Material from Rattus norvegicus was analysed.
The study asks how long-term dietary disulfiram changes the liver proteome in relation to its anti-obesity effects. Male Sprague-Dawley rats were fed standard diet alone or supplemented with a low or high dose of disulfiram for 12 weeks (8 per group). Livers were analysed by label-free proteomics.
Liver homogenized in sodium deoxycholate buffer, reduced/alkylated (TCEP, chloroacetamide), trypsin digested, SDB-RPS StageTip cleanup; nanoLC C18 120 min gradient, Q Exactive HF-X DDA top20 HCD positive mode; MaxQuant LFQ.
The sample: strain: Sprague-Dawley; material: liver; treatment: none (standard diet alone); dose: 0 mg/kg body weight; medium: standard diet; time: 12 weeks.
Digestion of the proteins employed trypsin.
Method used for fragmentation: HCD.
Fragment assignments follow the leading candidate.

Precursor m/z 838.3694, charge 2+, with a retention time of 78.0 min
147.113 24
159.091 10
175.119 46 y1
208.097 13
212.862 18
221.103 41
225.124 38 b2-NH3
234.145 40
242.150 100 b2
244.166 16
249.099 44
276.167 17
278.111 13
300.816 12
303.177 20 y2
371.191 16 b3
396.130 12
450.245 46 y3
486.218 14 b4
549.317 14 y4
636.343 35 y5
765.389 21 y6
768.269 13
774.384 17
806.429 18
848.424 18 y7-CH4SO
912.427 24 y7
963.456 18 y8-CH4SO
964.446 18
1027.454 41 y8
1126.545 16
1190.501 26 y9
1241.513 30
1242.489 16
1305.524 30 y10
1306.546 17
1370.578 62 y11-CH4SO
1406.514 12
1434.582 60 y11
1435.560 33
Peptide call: LQEDYDM[+15.9949]ESVFQR
Confidence: 99%
Modified residues: oxidation on M7 | Chemical formula: C71H106N18O27S | Theoretical neutral mass: 1674.7196 Da | Share of listed intensity explained: 58% | Bonds covered: 11 of 12 | Species: Rattus norvegicus | Order not fixed by the main ion series: L1-Q2